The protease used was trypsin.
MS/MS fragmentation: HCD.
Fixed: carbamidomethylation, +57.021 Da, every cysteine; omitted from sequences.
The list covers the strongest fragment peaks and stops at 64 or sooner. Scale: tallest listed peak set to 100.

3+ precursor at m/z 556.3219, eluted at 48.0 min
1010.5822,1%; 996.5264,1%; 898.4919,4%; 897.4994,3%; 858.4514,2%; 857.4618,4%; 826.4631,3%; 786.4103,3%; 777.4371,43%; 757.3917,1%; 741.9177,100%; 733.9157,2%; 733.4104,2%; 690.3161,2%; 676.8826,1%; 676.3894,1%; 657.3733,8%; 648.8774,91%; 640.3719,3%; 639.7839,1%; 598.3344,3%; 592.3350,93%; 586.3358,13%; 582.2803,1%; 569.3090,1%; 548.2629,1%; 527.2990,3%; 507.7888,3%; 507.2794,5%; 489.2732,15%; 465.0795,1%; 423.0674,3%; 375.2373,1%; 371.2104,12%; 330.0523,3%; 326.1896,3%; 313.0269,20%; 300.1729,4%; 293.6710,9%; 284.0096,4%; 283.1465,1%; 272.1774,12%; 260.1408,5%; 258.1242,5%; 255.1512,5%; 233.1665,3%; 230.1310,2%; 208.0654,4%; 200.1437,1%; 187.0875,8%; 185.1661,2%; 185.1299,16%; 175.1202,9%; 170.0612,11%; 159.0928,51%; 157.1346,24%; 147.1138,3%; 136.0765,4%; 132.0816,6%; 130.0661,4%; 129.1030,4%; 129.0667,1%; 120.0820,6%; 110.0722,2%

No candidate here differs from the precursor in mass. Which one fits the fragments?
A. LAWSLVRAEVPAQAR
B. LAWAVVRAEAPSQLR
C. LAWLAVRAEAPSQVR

C. Matches among the b and y ions: 6 for A, 7 for B and 14 for C.

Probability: 99%
Peaks accounted for: 157.1346 a2; 159.0928 immonium W; 175.1202 y1; 185.1299 b2; 230.1310 AW-CO internal; 258.1242 AW internal; 272.1774 WL-CO internal; 293.6710 y5 2+; 300.1729 WL internal; 371.2104 b3; 507.2794 y9 2+; 569.3090 y5-NH3; 586.3358 y5; 592.3350 y11 2+; 648.8774 y12 2+; 657.3733 y6; 733.4104 y13-NH3 2+; 733.9157 y13-NH3 2+ iso1; 741.9177 y13 2+; 777.4371 y14 2+; 786.4103 y7; 857.4618 y8; 996.5264 y9-NH3; 1010.5822 b9